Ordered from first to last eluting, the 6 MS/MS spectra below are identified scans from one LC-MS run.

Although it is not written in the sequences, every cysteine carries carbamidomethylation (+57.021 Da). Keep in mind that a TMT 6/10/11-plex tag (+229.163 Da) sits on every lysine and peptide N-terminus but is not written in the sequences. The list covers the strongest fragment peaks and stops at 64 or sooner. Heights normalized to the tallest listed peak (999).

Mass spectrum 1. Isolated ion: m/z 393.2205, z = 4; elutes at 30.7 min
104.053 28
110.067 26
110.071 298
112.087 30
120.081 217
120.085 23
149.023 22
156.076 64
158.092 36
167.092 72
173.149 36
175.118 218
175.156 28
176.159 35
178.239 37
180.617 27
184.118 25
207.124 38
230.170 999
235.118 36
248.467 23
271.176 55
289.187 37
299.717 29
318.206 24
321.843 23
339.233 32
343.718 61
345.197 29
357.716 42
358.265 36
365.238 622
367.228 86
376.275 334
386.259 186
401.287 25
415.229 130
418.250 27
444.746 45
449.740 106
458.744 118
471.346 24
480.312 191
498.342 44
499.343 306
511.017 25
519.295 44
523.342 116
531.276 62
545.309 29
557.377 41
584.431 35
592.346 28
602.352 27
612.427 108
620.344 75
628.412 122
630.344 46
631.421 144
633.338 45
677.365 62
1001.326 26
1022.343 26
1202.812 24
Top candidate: HLPHDSMFK
ID confidence: 0.99
Elemental formula: C66[13C]8H114N16[15N]2O17S | Matched intensity: 46% | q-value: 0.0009 | Neutral mass: 1568.853 Da | Residues the ladder does not order: none
Assignments:
* 104.053 = immonium M
* 110.071 = immonium H
* 120.081 = immonium F
* 184.118 = b1²⁺
* 230.170 = whole tag
* 289.187 = b3²⁺
* 339.233 = a1
* 357.716 = b4²⁺
* 358.265 = y1-H2O
* 367.228 = b1
* 376.275 = y1
* 415.229 = b5²⁺
* 449.740 = b6-H2O²⁺
* 458.744 = b6²⁺
* 480.312 = b2
* 523.342 = y2

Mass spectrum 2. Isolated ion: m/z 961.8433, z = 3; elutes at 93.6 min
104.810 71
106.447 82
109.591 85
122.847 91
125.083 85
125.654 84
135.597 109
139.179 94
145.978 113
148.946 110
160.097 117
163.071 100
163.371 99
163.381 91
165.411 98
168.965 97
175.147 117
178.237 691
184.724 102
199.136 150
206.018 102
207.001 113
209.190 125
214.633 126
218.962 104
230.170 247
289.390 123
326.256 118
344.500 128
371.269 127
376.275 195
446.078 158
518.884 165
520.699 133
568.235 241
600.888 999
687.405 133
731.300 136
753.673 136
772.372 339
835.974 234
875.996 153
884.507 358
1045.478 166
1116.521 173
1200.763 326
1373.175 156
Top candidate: YYSELCAPPGNSDPEQLKK
ID confidence: 0.90
Elemental formula: C120[13C]12H206N27[15N]3O39S | Matched intensity: 42% | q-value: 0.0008 | Neutral mass: 2882.508 Da | Residues the ladder does not order: Y1-E4, L5-C6, P9-D13, P14-K18
Assignments:
* 230.170 = whole tag
* 376.275 = y1
* 568.235 = PPGNSD internal
* 600.888 = y6²⁺
* 772.372 = b4
* 835.974 = y11²⁺
* 875.996 = y12-NH3²⁺
* 884.507 = y12²⁺
* 1045.478 = b6
* 1116.521 = b7
* 1200.763 = y6

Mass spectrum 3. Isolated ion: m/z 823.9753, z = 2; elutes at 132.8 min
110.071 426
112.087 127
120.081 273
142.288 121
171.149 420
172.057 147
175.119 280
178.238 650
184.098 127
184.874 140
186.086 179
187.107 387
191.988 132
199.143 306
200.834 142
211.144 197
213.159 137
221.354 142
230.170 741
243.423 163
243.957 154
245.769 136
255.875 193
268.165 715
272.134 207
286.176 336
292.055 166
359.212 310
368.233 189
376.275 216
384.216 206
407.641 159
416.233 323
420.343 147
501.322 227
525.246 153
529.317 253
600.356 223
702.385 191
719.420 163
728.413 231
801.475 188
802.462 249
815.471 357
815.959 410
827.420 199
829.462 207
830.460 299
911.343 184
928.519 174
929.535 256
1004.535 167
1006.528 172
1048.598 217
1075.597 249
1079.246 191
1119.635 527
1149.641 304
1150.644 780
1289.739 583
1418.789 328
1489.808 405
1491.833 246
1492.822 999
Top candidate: EGIAQTVFLGLNR
ID confidence: 0.99
Elemental formula: C71[13C]4H124N19[15N]O21 | Matched intensity: 22% | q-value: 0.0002 | Neutral mass: 1645.936 Da | Residues the ladder does not order: L9-N12
Assignments:
* 112.087 = immonium R-NH3
* 120.081 = immonium F
* 175.119 = y1
* 230.170 = whole tag
* 272.134 = y2-NH3
* 359.212 = b1
* 416.233 = b2
* 501.322 = a3
* 529.317 = b3
* 600.356 = b4
* 702.385 = y6-NH3
* 719.420 = y6
* 728.413 = b5
* 829.462 = b6
* 1075.597 = b8

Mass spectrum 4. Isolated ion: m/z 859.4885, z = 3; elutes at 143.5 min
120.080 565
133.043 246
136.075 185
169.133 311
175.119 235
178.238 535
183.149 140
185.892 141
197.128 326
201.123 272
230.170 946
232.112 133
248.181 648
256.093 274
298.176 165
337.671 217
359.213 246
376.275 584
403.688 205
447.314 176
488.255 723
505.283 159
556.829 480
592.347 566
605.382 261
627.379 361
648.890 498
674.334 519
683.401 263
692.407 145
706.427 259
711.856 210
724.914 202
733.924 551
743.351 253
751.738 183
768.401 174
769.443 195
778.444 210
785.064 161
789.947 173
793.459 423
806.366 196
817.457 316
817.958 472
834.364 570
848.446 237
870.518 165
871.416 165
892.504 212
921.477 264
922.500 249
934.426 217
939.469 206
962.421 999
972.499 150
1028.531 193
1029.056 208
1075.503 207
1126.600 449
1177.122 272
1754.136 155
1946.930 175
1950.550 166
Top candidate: RELLELEALSTAVESTGTAK
ID confidence: 0.99
Elemental formula: C106[13C]8H196N26[15N]2O38 | Matched intensity: 31% | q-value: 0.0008 | Neutral mass: 2575.444 Da | Residues the ladder does not order: R1-E5, L6-E7, T11-A12, G17-T18
Assignments:
* 230.170 = whole tag
* 376.275 = y1
* 447.314 = y2
* 556.829 = b7²⁺
* 592.347 = b8²⁺
* 605.382 = y4
* 648.890 = b9²⁺
* 683.401 = b10-H2O²⁺
* 692.407 = b10²⁺
* 706.427 = y5
* 733.924 = b11-H2O²⁺
* 769.443 = b12-H2O²⁺
* 778.444 = b12²⁺
* 793.459 = y6
* 870.518 = b5
* 892.504 = b14²⁺
* 922.500 = y7

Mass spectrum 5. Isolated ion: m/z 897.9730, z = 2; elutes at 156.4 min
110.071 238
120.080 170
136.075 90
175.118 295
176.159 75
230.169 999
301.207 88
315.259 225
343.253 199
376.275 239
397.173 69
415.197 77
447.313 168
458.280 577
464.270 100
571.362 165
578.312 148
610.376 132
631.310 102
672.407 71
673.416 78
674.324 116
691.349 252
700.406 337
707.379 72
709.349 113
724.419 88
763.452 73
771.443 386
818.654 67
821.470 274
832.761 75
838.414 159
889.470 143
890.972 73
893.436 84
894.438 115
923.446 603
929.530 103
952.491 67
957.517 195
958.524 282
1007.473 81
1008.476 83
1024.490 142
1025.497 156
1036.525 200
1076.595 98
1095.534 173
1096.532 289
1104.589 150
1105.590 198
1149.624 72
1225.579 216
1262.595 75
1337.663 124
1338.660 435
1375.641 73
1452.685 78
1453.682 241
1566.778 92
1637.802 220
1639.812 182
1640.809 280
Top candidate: LDLEAWFPGSGAFR
ID confidence: 0.99
Elemental formula: C82[13C]4H124N19[15N]O22 | Matched intensity: 48% | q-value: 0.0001 | Neutral mass: 1793.931 Da | Residues the ladder does not order: P8-F13
Assignments:
* 120.080 = immonium F
* 175.118 = y1
* 230.169 = whole tag
* 315.259 = a1
* 343.253 = b1
* 458.280 = b2
* 571.362 = b3
* 672.407 = a4
* 674.324 = y7-NH3
* 691.349 = y7
* 700.406 = b4
* 771.443 = b5
* 838.414 = y8
* 929.530 = a6
* 957.517 = b6
* 1007.473 = y9-NH3
* 1008.476 = y9-NH3 13C
* 1024.490 = y9
* 1025.497 = y9 13C
* 1076.595 = a7
* 1095.534 = y10
* 1104.589 = b7
* 1105.590 = b7 13C
* 1337.663 = y12
* 1452.685 = y13

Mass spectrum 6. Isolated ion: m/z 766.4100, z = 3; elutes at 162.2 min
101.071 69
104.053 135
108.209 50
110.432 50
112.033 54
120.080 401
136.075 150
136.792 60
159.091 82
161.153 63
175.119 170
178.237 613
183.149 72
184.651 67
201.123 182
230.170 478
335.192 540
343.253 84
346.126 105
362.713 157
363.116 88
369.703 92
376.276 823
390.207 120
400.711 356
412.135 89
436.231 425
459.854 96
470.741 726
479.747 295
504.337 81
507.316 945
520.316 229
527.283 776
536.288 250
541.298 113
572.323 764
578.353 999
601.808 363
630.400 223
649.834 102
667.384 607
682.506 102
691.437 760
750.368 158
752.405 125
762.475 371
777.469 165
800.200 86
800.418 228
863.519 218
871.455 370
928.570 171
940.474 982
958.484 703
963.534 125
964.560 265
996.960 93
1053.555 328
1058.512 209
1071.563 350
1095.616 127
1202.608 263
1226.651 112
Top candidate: DLNPMASIMMTTALAMK
ID confidence: 0.99
Elemental formula: C93[13C]8H175N21[15N]2O28S4 | Matched intensity: 50% | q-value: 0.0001 | Neutral mass: 2296.208 Da | Residues the ladder does not order: D1-N3, P4-M5, M10-T11
Assignments:
* 104.053 = immonium M
* 201.123 = SI internal
* 230.170 = whole tag
* 376.276 = y1
* 507.316 = y2
* 572.323 = b3
* 578.353 = y3
* 691.437 = y4
* 762.475 = y5
* 800.418 = b5
* 863.519 = y6
* 871.455 = b6
* 940.474 = b7-H2O
* 958.484 = b7
* 1053.555 = b8-H2O
* 1071.563 = b8
* 1095.616 = y8
* 1202.608 = b9
* 1226.651 = y9

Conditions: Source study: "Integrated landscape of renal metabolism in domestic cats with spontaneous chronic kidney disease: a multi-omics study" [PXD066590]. The sample comes from Felis catus. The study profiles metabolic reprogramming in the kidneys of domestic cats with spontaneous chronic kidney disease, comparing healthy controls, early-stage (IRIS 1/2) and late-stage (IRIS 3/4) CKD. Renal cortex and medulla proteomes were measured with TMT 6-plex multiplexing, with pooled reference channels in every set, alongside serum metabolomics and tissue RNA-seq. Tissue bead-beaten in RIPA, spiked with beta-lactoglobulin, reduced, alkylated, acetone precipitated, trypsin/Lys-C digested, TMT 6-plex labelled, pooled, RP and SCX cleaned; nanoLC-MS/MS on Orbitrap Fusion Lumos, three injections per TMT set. Conditions of this sample: material: kidney medulla. Protein cleavage by trypsin. The mass spectrometer used for acquisition was Orbitrap Fusion Lumos.